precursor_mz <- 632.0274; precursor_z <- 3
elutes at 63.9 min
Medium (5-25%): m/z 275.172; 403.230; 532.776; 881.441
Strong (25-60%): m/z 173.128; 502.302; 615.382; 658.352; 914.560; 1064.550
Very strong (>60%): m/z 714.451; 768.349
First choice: LPAANDADLVTVVLVQGAK (high)
Modifications: none
Bond coverage: 8 of 18
Source protein: Conserved hypothetical secreted protein (CCNA_03780, A0A0H3CD68)
Species: Caulobacter vibrioides
Residues whose order the peaks leave open: L1-D8, T11-V12, G17-K19
Fragment matches: y3 (275.172); y4 (403.230); y5 (502.302); y6 (615.382); y7 (714.451); y9 (914.560); b8 (768.349); b9 (881.441)

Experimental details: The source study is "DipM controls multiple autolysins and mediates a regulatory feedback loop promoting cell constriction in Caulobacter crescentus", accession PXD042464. The sample was prepared from Caulobacter vibrioides. Recorded for this sample: strain: NA1000 derivative; material: cells; extract: anti-FLAG co-immunoprecipitation after formaldehyde crosslinking. The proteins were cleaved with trypsin. Mass spectrometer Q Exactive Plus, fragmentation HCD.